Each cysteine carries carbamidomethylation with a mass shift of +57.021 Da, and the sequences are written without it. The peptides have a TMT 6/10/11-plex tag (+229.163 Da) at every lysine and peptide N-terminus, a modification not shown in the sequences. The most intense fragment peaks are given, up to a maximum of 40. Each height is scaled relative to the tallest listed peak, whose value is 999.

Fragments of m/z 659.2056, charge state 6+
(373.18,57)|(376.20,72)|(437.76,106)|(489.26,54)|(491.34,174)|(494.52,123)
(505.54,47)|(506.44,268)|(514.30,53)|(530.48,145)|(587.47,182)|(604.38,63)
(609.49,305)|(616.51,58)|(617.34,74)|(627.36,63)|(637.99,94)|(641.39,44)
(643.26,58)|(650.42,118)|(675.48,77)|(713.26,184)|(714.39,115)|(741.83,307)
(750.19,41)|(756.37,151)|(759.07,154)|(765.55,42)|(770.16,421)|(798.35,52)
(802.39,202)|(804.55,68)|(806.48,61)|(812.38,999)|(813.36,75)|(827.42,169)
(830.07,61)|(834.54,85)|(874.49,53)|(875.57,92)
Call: STAQQELDGKPASPTPVIVASHTANKEEK
Estimated confidence: 90%
Could also be: none close
Modifications: only the fixed ones; Elemental formula: C161[13C]16H293N41[15N]4O55; Monoisotopic mass: 3949.1932 Da; Error: -0.8 ppm; Matched intensity: 27%; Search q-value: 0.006; Order not fixed by the main ion series: S1-A3, Q4-E6, L7-K10, P11-A12, S13-E28
Annotation:
376.20	y1
489.26	b3
756.37	y17³⁺
759.07	b10²⁺
812.38	y19³⁺
874.49	b6

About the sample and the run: The sample was prepared from Homo sapiens. Recorded for this sample: fraction: 5. The protease here was trypsin. Peptides were fragmented with CID and the spectra were recorded on Orbitrap Fusion Lumos. The fragment scans are low resolution (about ±0.5 m/z).